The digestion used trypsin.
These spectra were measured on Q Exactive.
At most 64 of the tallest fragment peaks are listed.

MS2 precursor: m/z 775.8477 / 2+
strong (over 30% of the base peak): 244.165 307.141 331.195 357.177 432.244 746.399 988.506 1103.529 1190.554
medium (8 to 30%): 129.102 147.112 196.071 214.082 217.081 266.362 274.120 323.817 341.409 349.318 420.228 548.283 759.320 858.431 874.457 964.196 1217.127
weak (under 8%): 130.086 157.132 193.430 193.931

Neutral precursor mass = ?
By the relation M = (m/z − 1.00728) × 2, M is 1549.681 Da.

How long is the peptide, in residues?
Residues: 15.

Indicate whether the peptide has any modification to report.
Modifications to report: none.

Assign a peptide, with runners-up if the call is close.
GSSESDNQSNITSPK 99%

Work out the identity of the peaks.
129.10 y1-H2O, 130.09 y1-NH3, 147.11 y1, 214.08 b3-H2O, 217.08 SE internal, 244.17 y2, 331.20 y3, 432.24 y4, 746.40 y7, 874.46 y8, 988.51 y9, 1103.53 y10, 1190.55 y11